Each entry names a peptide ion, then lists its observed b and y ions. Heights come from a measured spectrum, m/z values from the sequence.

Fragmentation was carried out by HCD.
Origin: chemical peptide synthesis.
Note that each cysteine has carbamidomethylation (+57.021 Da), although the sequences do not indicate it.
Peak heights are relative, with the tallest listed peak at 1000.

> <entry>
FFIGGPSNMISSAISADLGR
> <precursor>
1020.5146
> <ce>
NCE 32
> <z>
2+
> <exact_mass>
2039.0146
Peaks
976.506(1000)[y10] 1089.590(613)[y11] 295.144(408)[b2] 345.224(373)[y3] 1632.801(361)[y17]
618.321(352)[y6] 1220.630(309)[y12] 889.474(309)[y9] 1518.758(281)[y15] 731.405(195)[y7]
802.442(162)[y8] 1575.780(160)[y16] 1334.673(145)[y13] 531.289(99)[y5] 1421.705(96)[y14]
460.251(95)[y4] 232.140(89)[y2] 759.883(86)[y15++] 175.119(73)[y1] 1745.885(68)[y18]
951.439(53)[b9] 619.324(41)[b6] 873.446(27)[y18++] 408.228(25)[b3] 820.399(25)[b8]
1422.709(23)[b14] 788.393(22)[y16++] 1064.523(18)[b10] 522.271(15)[b5]

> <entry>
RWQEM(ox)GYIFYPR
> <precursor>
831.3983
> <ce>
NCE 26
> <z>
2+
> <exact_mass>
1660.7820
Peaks
1390.625(1000)[b10] 1227.562(528)[b9] 175.119(472)[y1] 1080.493(423)[b8] 272.172(406)[y2]
1505.688(399)[y11] 600.289(385)[b4] 614.284(309)[b9++] 1062.508(305)[y8]

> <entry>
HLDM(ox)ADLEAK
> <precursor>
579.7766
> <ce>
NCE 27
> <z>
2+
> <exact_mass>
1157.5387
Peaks
251.150(1000)[b2] 908.403(883)[y8] 218.150(822)[y2] 941.403(602)[b8] 699.277(432)[b6]
1021.487(395)[y9] 460.277(382)[y4] 147.113(297)[y1] 1012.440(242)[b9] 812.361(178)[b7]
366.177(149)[b3] 793.376(131)[y7] 347.193(83)[y3] 646.341(74)[y6] 511.247(58)[y9++]
350.142(53)[b6++] 513.213(49)[b4] 584.250(49)[b5] 575.304(48)[y5] 406.684(43)[b7++]
471.205(42)[b8++]

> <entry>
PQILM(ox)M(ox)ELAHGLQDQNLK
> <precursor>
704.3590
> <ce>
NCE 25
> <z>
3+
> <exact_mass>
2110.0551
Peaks
683.360(1000)[y12++] 943.479(997)[y16++] 226.119(601)[b2] 886.937(554)[y15++] 830.395(362)[y14++]
915.489(331)[y8] 805.389(275)[b14++] 339.203(246)[b3] 526.778(193)[y9++] 1007.508(141)[y17++]
147.113(136)[y1] 745.384(108)[y6] 502.298(106)[y4] 1052.548(97)[y9] 627.305(93)[b11++]
618.838(88)[y11++]

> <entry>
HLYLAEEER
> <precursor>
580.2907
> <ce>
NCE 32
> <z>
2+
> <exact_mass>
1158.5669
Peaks
909.431(1000)[y7] 251.150(759)[b2] 1022.515(308)[y8] 746.368(227)[y6] 304.162(145)[y2]
633.284(144)[y5] 414.214(103)[b3] 175.119(94)[y1] 433.204(52)[y3] 562.247(41)[y4]
527.298(34)[b4] 856.420(18)[b7] 598.335(17)[b5] 727.377(16)[b6] 985.463(6)[b8]
373.688(2)[y6++]

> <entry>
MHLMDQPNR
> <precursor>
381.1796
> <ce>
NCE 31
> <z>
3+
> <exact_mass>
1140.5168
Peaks
386.215(1000)[y3] 269.107(881)[b2] 382.191(858)[b3] 175.119(387)[y1] 289.162(310)[y2]
193.611(164)[y3++] 628.258(128)[b5] 513.231(80)[b4] 629.300(60)[y5] 314.633(18)[b5++]

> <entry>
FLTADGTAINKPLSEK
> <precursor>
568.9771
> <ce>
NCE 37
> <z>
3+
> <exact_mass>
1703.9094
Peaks
573.324(1000)[y5] 815.462(450)[y7] 261.160(297)[b2] 928.546(286)[y8] 999.583(270)[y9]
363.187(248)[y3] 701.419(213)[y6] 636.843(182)[y12++] 147.113(164)[y1] 579.330(160)[y11++]
672.362(107)[y13++] 722.886(104)[y14++] 1157.652(101)[y11] 1272.679(92)[y12] 500.295(88)[y9++]
276.155(59)[y2] 1100.631(57)[y10] 550.819(55)[y10++] 476.271(53)[y4] 362.207(42)[b3]
464.777(39)[y8++] 1343.717(14)[y13] 408.235(13)[y7++] 779.428(13)[y15++]

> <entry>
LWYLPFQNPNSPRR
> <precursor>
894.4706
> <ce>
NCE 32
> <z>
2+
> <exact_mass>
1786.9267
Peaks
300.171(1000)[b2] 463.234(715)[b3] 606.815(654)[y10++] 1212.623(559)[y10] 744.889(252)[y12++]
175.119(214)[y1] 663.357(208)[y11++] 837.929(156)[y13++] 726.401(127)[y6] 840.443(88)[y7]
576.318(80)[b4] 1325.707(64)[y11] 428.273(62)[y3] 1488.771(57)[y12] 1115.570(28)[y9]
515.305(22)[y4] 1613.822(21)[b13] 968.502(21)[y8]